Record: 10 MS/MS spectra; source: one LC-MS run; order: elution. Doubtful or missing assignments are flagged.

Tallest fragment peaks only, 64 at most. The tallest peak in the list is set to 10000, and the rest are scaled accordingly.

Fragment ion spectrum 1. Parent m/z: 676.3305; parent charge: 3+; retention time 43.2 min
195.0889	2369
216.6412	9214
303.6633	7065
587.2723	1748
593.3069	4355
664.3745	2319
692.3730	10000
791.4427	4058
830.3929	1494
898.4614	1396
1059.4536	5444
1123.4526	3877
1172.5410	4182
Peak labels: 587.2723 y5 | 1123.4526 y11 | 195.0889 b2 | 593.3069 b6 | 692.3730 b7 | 791.4427 b8 | 830.3929 y8-64 | 1172.5410 y12-64 | 664.3745 a7
Candidate: HGIEGVVVIGGDGSYHGAM[Oxidation]R (strong)

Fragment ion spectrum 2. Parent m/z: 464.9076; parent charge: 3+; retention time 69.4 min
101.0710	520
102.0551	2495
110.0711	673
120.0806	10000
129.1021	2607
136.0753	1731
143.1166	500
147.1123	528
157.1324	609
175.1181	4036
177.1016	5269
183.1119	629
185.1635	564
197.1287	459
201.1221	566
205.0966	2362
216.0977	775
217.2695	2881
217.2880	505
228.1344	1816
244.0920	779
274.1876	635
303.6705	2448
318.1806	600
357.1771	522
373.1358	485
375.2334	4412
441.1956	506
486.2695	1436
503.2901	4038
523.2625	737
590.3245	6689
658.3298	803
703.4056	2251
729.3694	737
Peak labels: 175.1181 y1 | 274.1876 y2 | 375.2334 y3 | 503.2901 y4 | 590.3245 y5 | 703.4056 y6 | 205.0966 b2 | 318.1806 b3 | 486.2695 y4-17 | 177.1016 a2 | 183.1119 int. LS-18 | 201.1221 int. LS | 216.0977 int. SQ | 228.1344 int. LN | 244.0920 int. NE | 357.1771 int. LNE | 373.1358 int. NEE | 101.0710 imm Q | 102.0551 imm E | 120.0806 imm F
Candidate: GFLNEELSQTVR (very strong)

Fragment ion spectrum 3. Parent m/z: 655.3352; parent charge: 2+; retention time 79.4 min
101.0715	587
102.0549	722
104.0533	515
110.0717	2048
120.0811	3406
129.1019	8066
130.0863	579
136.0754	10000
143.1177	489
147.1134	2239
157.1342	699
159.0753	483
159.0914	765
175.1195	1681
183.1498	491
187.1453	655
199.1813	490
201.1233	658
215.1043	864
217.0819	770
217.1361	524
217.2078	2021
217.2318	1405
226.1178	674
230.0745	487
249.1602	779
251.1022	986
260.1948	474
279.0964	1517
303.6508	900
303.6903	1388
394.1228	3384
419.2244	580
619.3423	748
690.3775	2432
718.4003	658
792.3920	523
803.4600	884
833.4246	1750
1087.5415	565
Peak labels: 147.1134 y1 | 419.2244 y4 | 619.3423 y6 | 690.3775 y7 | 803.4600 y8 | 279.0964 b2 | 394.1228 b3 | 129.1019 y1-18 | 130.0863 y1-17 | 251.1022 a2 | 136.0754 imm Y
Candidate: YDDIIASLTNGK (very strong)

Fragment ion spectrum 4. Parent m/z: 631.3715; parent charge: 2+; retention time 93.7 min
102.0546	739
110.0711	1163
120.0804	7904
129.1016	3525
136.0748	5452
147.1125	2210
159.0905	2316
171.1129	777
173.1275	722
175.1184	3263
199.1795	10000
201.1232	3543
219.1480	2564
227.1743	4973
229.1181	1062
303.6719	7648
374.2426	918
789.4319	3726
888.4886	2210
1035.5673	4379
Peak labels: 147.1125 y1 | 789.4319 y7 | 1035.5673 y9 | 227.1743 b2 | 374.2426 b3 | 129.1016 y1-18 | 199.1795 a2 | 102.0546 imm E | 120.0804 imm F
Candidate: LIFVGTLEELK (strong)

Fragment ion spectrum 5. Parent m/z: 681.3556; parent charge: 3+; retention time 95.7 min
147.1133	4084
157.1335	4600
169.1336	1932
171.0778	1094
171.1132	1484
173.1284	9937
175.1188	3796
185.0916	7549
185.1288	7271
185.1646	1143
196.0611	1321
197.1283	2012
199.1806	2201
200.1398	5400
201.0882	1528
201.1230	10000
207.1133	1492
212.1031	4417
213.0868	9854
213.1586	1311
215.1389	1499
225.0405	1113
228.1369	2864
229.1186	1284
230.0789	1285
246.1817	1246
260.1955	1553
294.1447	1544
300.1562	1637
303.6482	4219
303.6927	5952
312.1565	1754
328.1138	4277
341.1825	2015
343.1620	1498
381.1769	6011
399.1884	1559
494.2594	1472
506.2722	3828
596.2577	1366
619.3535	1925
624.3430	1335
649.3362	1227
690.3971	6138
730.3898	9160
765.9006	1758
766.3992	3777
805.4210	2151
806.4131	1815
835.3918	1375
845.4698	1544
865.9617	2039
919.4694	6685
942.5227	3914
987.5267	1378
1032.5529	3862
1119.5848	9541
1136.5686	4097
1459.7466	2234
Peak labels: 175.1188 y1 | 506.2722 y4 | 619.3535 y5 | 690.3971 y6 | 805.4210 y7 | 919.4694 y8 | 1032.5529 y9 | 1119.5848 y10 | 624.3430 y11^2+ | 1459.7466 y13 | 730.3898 y13^2+ | 765.9006 y14^2+ | 865.9617 y16^2+ | 213.0868 b2 | 312.1565 b3 | 399.1884 b4 | 294.1447 b3-18 | 381.1769 b4-18 | 494.2594 b5-18 | 185.0916 a2 | 157.1335 int. IA-28 | 169.1336 int. PV-28 | 173.1284 int. SI-28 | 185.1288 int. IA | 197.1283 int. PV | 201.1230 int. SI | 230.0789 int. ND | 300.1562 int. DAI | 341.1825 int. PDK | 343.1620 int. LND
Candidate: DPVSIAPDKSLNDAISLMR (very strong)

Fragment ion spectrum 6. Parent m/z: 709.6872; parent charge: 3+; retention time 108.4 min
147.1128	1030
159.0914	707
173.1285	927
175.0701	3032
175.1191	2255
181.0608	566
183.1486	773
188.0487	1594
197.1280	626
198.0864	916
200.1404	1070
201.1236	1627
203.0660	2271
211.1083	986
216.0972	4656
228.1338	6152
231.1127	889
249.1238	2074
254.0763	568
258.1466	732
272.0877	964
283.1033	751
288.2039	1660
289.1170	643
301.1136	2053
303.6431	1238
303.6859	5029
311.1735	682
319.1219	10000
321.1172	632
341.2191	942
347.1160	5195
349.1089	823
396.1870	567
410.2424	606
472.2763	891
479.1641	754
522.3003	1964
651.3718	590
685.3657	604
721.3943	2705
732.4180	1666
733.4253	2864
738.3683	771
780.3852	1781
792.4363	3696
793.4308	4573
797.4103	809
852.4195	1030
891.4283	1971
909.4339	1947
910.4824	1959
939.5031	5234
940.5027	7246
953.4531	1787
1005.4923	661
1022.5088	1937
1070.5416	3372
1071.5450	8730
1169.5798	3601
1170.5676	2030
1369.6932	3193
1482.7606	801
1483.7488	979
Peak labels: 147.1128 y1 | 780.3852 y6 | 909.4339 y7 | 1022.5088 y8 | 1169.5798 y9 | 1369.6932 y11 | 1482.7606 y12 | 203.0660 b2 | 891.4283 y7-18 | 1005.4923 y8-17 | 797.4103 y13-17^2+ | 910.4824 y15-18^2+ | 272.0877 b3-18 | 175.0701 a2
Candidate: DSSQVQLSIFLENFEKDK (strong)
Looks chimeric with: C[Carbamidomethyl]WMFAALNTFR (2+), giving 175.1191 y1 | 347.1160 b2 | 721.3943 y6 | 792.4363 y7 | 939.5031 y8 | 1070.5416 y9

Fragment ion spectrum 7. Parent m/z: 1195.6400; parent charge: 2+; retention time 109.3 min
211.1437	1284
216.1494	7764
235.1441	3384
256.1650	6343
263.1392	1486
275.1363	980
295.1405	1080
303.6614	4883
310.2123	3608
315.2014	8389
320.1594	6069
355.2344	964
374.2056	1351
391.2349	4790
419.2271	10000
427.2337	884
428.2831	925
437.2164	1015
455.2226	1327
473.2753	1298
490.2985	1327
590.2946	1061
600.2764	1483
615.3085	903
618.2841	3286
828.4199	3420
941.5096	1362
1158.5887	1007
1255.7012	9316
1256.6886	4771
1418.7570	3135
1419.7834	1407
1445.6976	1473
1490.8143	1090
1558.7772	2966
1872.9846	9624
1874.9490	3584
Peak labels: 315.2014 y3 | 428.2831 y4 | 1255.7012 y12 | 1418.7570 y13 | 1872.9846 y19 | 256.1650 b3 | 419.2271 b4 | 391.2349 a4 | 211.1437 int. IP | 235.1441 int. VY-28 | 263.1392 int. VY | 310.2123 int. VIP | 320.1594 int. GVY | 455.2226 int. PGGTAA
Candidate: VGVYVPGGTAAYPSSVLMNVIPAK (strong)

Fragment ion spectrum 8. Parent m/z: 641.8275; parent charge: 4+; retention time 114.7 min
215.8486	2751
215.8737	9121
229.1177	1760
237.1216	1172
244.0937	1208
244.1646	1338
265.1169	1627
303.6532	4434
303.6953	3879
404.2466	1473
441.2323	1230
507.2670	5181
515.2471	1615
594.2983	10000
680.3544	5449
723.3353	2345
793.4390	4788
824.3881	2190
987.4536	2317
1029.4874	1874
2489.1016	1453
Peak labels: 404.2466 y4 | 680.3544 y6 | 793.4390 y7 | 1029.4874 b9 | 515.2471 b9^2+
Candidate: KEVHDAFAMVLQDTWLFEGTVK (weak)
Looks chimeric with: GNPTLEVEVYTESGAFGR (3+), giving 507.2670 y5 | 594.2983 y6 | 723.3353 y7 | 824.3881 y8

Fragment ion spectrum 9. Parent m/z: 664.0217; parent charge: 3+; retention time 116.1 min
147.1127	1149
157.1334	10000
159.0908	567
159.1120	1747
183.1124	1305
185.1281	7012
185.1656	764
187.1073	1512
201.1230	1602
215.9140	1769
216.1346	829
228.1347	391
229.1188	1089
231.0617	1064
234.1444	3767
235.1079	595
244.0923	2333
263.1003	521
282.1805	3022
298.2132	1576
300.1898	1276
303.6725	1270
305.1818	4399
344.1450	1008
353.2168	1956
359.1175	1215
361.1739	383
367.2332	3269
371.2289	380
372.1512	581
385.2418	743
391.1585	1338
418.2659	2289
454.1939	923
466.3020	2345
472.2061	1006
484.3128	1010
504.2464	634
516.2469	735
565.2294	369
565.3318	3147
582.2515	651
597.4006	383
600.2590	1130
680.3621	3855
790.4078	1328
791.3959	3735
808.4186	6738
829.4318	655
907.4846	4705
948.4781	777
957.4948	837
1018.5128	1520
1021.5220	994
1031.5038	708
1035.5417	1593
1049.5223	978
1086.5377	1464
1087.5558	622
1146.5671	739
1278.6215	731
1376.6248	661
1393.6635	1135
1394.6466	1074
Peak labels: 147.1127 y1 | 234.1444 y2 | 305.1818 y3 | 418.2659 y4 | 565.3318 y5 | 680.3621 y6 | 808.4186 y7 | 907.4846 y8 | 1035.5417 y9 | 1278.6215 y11 | 1393.6635 y12 | 185.1281 b2 | 298.2132 b3 | 385.2418 b4 | 484.3128 b5 | 597.4006 b6 | 216.1346 y2-18 | 201.1230 y4-17^2+ | 790.4078 y7-18 | 791.3959 y7-17 | 1018.5128 y9-17 | 1146.5671 y10-17 | 1376.6248 y12-17 | 367.2332 b4-18 | 466.3020 b5-18 | 157.1334 a2 | 159.1120 int. SV-28 | 187.1073 int. SV | 228.1347 int. QV | 229.1188 int. LD | 231.0617 int. DD | 235.1079 int. DF-28 | 244.0923 int. DQ | 263.1003 int. DF | 282.1805 int. LSV-18 | 300.1898 int. LSV | 344.1450 int. LDD | 359.1175 int. DDQ | 372.1512 int. DQQ | 391.1585 int. QDF | 472.2061 int. LDDQ | 504.2464 int. QDFL
Candidate: AILSVLDDQQVQDFLASK (very strong)

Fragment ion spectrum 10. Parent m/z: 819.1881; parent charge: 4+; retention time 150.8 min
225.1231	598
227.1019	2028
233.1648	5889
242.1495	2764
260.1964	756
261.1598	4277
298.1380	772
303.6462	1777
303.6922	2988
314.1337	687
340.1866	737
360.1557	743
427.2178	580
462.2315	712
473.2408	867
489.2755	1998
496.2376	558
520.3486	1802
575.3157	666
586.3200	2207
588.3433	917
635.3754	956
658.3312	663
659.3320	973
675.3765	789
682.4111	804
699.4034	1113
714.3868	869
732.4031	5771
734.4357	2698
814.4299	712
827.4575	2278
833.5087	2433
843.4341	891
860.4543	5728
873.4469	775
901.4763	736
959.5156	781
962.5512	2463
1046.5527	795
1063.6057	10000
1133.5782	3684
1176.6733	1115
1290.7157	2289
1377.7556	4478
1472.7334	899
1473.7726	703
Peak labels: 489.2755 y4 | 588.3433 y5 | 675.3765 y6 | 732.4031 y7 | 860.4543 y8 | 959.5156 y9 | 1046.5527 y10 | 1133.5782 y11 | 242.1495 b2 | 714.3868 b6 | 827.4575 b7 | 843.4341 y8-17 | 225.1231 b2-17 | 314.1337 int. SPE | 340.1866 int. PEI | 360.1557 int. PDF | 427.2178 int. SPEI | 473.2408 int. PDFL | 586.3200 int. PDFLI | 699.4034 int. PDFLII
Candidate: IQPDFLIIDSIQTVMSPEISSVQGSVSQVR (strong)

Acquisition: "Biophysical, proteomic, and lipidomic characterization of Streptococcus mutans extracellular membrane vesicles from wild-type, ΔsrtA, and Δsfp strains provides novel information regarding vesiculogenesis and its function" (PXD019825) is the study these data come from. Sample origin: Streptococcus mutans serotype C. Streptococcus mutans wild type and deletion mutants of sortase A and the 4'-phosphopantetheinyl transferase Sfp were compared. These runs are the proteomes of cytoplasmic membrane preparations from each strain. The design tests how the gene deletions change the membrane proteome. Digest: trypsin. The instrument was Q Exactive HF.